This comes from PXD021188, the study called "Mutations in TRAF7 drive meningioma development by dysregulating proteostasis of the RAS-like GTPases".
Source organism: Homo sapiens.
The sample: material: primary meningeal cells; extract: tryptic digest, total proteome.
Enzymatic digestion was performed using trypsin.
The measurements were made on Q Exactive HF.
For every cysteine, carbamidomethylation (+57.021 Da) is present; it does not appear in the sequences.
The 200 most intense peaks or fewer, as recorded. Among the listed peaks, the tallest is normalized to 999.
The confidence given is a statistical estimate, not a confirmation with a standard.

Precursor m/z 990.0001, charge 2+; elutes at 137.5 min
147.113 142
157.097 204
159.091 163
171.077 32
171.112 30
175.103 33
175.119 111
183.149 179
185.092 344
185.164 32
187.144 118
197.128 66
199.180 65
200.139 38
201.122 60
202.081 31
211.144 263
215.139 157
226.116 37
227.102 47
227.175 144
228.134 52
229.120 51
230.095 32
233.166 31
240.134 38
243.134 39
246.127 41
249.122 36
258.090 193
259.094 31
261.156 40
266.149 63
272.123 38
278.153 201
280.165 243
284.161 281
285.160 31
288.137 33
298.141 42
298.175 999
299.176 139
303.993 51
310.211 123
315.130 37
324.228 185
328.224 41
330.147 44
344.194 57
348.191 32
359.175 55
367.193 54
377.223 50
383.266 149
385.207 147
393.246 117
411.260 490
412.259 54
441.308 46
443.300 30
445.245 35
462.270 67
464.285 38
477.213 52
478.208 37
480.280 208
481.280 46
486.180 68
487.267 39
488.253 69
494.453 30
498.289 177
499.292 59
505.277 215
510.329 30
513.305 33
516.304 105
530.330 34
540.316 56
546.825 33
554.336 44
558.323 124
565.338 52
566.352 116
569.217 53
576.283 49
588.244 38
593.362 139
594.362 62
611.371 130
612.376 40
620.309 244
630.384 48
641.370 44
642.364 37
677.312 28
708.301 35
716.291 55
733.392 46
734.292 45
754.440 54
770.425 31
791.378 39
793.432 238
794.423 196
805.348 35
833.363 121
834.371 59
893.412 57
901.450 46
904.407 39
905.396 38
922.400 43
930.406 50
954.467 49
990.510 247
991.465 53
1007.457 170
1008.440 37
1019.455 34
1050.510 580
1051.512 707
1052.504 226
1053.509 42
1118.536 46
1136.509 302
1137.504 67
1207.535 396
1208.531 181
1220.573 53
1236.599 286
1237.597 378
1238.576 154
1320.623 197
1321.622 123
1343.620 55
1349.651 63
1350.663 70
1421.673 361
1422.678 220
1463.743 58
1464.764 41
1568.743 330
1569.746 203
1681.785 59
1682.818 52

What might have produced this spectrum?
SPLLFTLAENCIDQVMK
Estimated confidence: 99%
Alternatives: none

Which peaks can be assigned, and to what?
147.113 → y1
278.153 → y2
377.223 → y3
505.277 → y4
620.309 → y5
733.392 → y6
893.412 → y7
1007.457 → y8
1136.509 → y9
1207.535 → y10
1320.623 → y11
1421.673 → y12
1568.743 → y13
185.092 → b2
298.175 → b3
411.260 → b4
558.323 → b5
487.267 → y4-H2O
488.253 → y4-NH3
280.165 → b3-H2O
393.246 → b4-H2O
540.316 → b5-H2O
641.370 → b6-H2O
754.440 → b7-H2O
157.097 → a2
383.266 → a4
530.330 → a5
315.130 → internal-AEN
324.228 → internal-PLL
359.175 → internal-QVM
299.176 → b3 13C
1137.504 → y9 13C
1208.531 → y10 13C
1321.622 → y11 13C
1422.678 → y12 13C
1569.746 → y13 13C

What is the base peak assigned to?
At m/z 298.175 the ion is b3, which denotes the first 3 residues (SPL), charge 1+.

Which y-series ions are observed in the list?
y1, y2, y3, y4, y5, y6, y7, y8, y9, y10, y11, y12 and y13.